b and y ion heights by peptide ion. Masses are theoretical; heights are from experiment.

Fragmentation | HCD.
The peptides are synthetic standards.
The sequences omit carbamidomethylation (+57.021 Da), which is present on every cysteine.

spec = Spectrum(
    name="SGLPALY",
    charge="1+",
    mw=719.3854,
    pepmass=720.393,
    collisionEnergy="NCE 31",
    peak_mz=[463.255, 295.165, 426.235, 539.319, 258.145, 355.198, 182.081, 366.202],
    height=[100.0, 53.0, 52.0, 17.0, 13.0, 9.0, 8.0, 5.0],
    ann=["y4", "y2", "b5", "b6", "b3", "b4", "y1", "y3"]
)

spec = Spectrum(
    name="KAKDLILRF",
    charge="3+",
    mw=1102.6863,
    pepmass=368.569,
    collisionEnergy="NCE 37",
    peak_mz=[435.271, 548.355, 776.466, 322.187, 661.440, 200.139, 166.086, 556.345, 328.234, 443.261],
    height=[100.0, 33.0, 16.0, 15.0, 12.0, 9.0, 7.0, 4.0, 3.0, 3.0],
    ann=["y3", "y4", "y6", "y2", "y5", "b2", "y1", "b5", "b3", "b4"]
)

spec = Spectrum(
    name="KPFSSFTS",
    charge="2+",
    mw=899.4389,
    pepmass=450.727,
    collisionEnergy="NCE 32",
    peak_mz=[694.356, 106.050, 547.287, 207.098, 795.404, 373.223, 226.155, 460.255],
    height=[100.0, 84.0, 49.0, 45.0, 20.0, 18.0, 15.0, 10.0],
    ann=["b6", "y1", "b5", "y2", "b7", "b3", "b2", "b4"]
)

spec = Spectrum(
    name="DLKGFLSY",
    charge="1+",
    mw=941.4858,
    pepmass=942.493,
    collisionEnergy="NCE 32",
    peak_mz=[561.303, 414.235, 674.387, 714.382, 269.113, 357.213, 761.419, 229.118, 827.466],
    height=[100.0, 87.0, 57.0, 50.0, 19.0, 18.0, 14.0, 8.0, 8.0],
    ann=["b5", "b4", "b6", "y6", "y2", "b3", "b7", "b2", "y7"]
)

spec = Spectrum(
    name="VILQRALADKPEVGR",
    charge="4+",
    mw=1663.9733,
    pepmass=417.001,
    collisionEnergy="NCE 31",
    peak_mz=[557.304, 484.948, 279.156, 460.251, 522.642, 331.209, 213.160, 343.203, 447.253, 670.376, 726.918, 783.460, 685.399, 175.119, 232.140, 436.235, 528.296, 606.346, 800.426, 871.463],
    height=[100.0, 54.0, 48.0, 20.0, 20.0, 17.0, 9.0, 8.0, 7.0, 6.0, 6.0, 5.0, 4.0, 3.0, 3.0, 2.0, 2.0, 2.0, 2.0, 1.0],
    ann=["y5", "y13(3+)", "y5(2+)", "y4", "y14(3+)", "y3", "b2", "y6(2+)", "y12(3+)", "y12(2+)", "y13(2+)", "y14(2+)", "y6", "y1", "y2", "y8(2+)", "y10(2+)", "y11(2+)", "y7", "y8"]
)

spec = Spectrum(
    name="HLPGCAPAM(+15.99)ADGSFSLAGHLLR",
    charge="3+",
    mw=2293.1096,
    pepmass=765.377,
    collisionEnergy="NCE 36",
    peak_mz=[251.150, 866.521, 1157.643, 636.292, 666.405, 595.367, 1013.589, 779.489, 804.382, 175.119, 1343.707, 1272.670, 401.287, 1100.621, 288.203, 367.176, 476.212, 538.346, 565.255, 829.920, 333.706, 402.695, 507.298],
    height=[100.0, 48.0, 48.0, 43.0, 38.0, 32.0, 28.0, 23.0, 23.0, 21.0, 19.0, 16.0, 12.0, 10.0, 9.0, 9.0, 4.0, 4.0, 4.0, 4.0, 3.0, 3.0, 3.0],
    ann=["b2", "y8", "y11", "b6", "y6", "y5", "y9", "y7", "b8", "y1", "y13", "y12", "y3", "y10", "y2", "b7(2+)", "b9(2+)", "y4", "b5", "y16(2+)", "y6(2+)", "b8(2+)", "y9(2+)"]
)

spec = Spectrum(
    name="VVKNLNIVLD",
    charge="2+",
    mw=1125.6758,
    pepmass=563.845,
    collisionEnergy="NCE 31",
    peak_mz=[247.129, 781.493, 668.409, 880.561, 391.250, 334.708, 928.546, 199.144, 554.366, 346.197, 441.282, 440.784, 134.045, 327.239, 1027.615],
    height=[100.0, 84.0, 46.0, 44.0, 31.0, 20.0, 13.0, 12.0, 9.0, 8.0, 8.0, 7.0, 5.0, 2.0, 2.0],
    ann=["y2", "b7", "b6", "b8", "b7(2+)", "b6(2+)", "y8", "b2", "b5", "y3", "b4", "b8(2+)", "y1", "b3", "y9"]
)

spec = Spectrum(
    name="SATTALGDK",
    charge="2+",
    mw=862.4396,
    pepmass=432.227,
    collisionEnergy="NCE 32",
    peak_mz=[705.378, 159.076, 432.245, 503.282, 319.161, 604.330, 147.113, 262.140, 260.124, 776.415, 302.669, 353.193],
    height=[100.0, 80.0, 80.0, 80.0, 76.0, 72.0, 31.0, 24.0, 12.0, 8.0, 4.0, 2.0],
    ann=["y7", "b2", "y4", "y5", "y3", "y6", "y1", "y2", "b3", "y8", "y6(2+)", "y7(2+)"]
)

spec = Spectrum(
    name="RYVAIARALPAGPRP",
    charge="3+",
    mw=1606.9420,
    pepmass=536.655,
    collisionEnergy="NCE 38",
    peak_mz=[594.336, 620.370, 726.428, 415.753, 644.896, 116.071, 507.814, 603.361, 778.457, 591.859, 297.672, 490.277, 497.283, 707.420, 451.272, 668.896, 426.246, 674.398, 559.843, 369.224, 419.240, 503.301, 556.340, 320.172, 354.214, 467.783],
    height=[100.0, 79.2, 56.6, 34.0, 32.1, 30.2, 26.4, 26.4, 26.4, 24.5, 22.6, 22.6, 22.6, 15.1, 13.2, 13.2, 11.3, 11.3, 5.7, 3.8, 3.8, 3.8, 3.8, 1.9, 1.9, 1.9],
    ann=["y6", "b12(2+)", "y14(2+)", "b7(2+)", "y13(2+)", "y1", "b9(2+)", "b5", "y8", "b11(2+)", "y6(2+)", "b4", "y5", "y7", "b8(2+)", "b13(2+)", "y4", "b6", "y11(2+)", "y3", "b3", "y10(2+)", "b10(2+)", "b2", "y7(2+)", "y9(2+)"]
)

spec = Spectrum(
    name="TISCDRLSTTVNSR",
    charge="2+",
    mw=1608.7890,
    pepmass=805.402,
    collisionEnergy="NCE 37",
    peak_mz=[517.291, 175.119, 764.390, 877.474, 215.139, 677.358, 576.310, 1135.541, 733.330, 376.194, 1234.610, 475.262, 262.151, 698.336],
    height=[100.0, 58.0, 58.0, 52.0, 40.0, 23.0, 19.0, 19.0, 17.0, 11.0, 11.0, 10.0, 8.0, 8.0],
    ann=["y9(2+)", "y1", "y7", "y8", "b2", "y6", "y5", "b10", "b6", "y3", "b11", "y4", "y2", "y12(2+)"]
)

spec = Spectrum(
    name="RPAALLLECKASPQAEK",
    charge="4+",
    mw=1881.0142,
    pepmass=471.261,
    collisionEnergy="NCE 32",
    peak_mz=[509.319, 396.235, 622.404, 630.816, 509.753, 730.373, 572.304, 574.274, 659.336, 687.358, 147.113, 368.247, 347.193, 858.468, 1018.499, 325.198, 276.155, 286.656, 429.738, 735.488, 254.161, 255.163, 311.705, 420.880, 475.251, 612.350, 655.866, 1147.541],
    height=[100.0, 54.0, 48.0, 48.0, 30.0, 24.0, 23.0, 20.0, 16.0, 15.0, 13.0, 13.0, 10.0, 10.0, 7.0, 6.0, 5.0, 5.0, 4.0, 4.0, 3.0, 3.0, 3.0, 2.0, 2.0, 2.0, 2.0, 2.0],
    ann=["b5", "b4", "b6", "y11(2+)", "y9(2+)", "y7", "y5", "y10(2+)", "y6", "y12(2+)", "y1", "b7(2+)", "y3", "y8", "y9", "b3", "y2", "y5(2+)", "y8(2+)", "b7", "b2", "b5(2+)", "b6(2+)", "y11(3+)", "y4", "b11(2+)", "b12(2+)", "y10"]
)

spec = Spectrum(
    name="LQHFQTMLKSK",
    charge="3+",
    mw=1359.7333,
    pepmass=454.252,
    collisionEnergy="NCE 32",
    peak_mz=[234.145, 475.324, 560.303, 707.412, 362.240, 606.364, 379.209, 982.539, 147.113, 835.471, 755.383, 242.150, 654.336, 526.277, 491.773, 327.672, 238.166, 303.686, 378.195, 263.642, 354.210, 607.821],
    height=[100.0, 88.0, 70.0, 57.0, 56.0, 45.0, 43.0, 33.0, 22.0, 22.0, 21.0, 20.0, 17.0, 15.0, 9.0, 8.0, 7.0, 7.0, 7.0, 6.0, 5.0, 3.0],
    ann=["y2", "y4", "y9(2+)", "y6", "y3", "y5", "b3", "y8", "y1", "y7", "b6", "b2", "b5", "b4", "y8(2+)", "b5(2+)", "y4(2+)", "y5(2+)", "b6(2+)", "b4(2+)", "y6(2+)", "b10(2+)"]
)